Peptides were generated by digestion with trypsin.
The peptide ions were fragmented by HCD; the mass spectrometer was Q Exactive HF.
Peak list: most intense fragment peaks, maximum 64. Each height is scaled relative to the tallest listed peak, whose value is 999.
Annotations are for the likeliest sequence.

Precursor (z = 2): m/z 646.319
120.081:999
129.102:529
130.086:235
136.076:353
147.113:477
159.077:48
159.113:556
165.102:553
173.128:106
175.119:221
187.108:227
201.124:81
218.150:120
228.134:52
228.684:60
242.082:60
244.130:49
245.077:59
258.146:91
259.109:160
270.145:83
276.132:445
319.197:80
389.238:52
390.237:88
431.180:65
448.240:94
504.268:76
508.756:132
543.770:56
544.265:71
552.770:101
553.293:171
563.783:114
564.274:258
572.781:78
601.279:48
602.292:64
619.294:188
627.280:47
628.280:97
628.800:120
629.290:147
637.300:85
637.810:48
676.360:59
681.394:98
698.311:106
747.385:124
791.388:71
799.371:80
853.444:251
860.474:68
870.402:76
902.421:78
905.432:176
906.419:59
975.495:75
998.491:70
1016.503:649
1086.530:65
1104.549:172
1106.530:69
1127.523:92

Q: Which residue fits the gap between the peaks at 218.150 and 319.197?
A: Delta = 101.047; match: threonine (T) (residue mass 101.048).

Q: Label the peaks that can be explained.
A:
147.113,y_1
218.150,y_2
319.197,y_3
390.237,y_4
553.293,y_5
681.394,y_6
853.444,y_8
1016.503,y_9
508.756,y_9^2+
572.781,y_10^2+
276.132,b_2
129.102,y_1-18
130.086,y_1-17
201.124,y_2-17
998.491,y_9-18
563.783,y_10-18^2+
564.274,y_10-17^2+
259.109,b_2-17
1127.523,b_10-18
637.810,prec-17^2+
244.130,internal-DK
120.081,imm(F)
136.076,imm(Y)

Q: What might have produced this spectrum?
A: FQYGDKYATAK
Certainty: very strong

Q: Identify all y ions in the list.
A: y1, y2, y3, y4, y5, y6, y8, y9 and y10.

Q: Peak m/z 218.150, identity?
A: The identity of the m/z 218.150 peak is y_2: the last 2 residues (AK), charge 1+.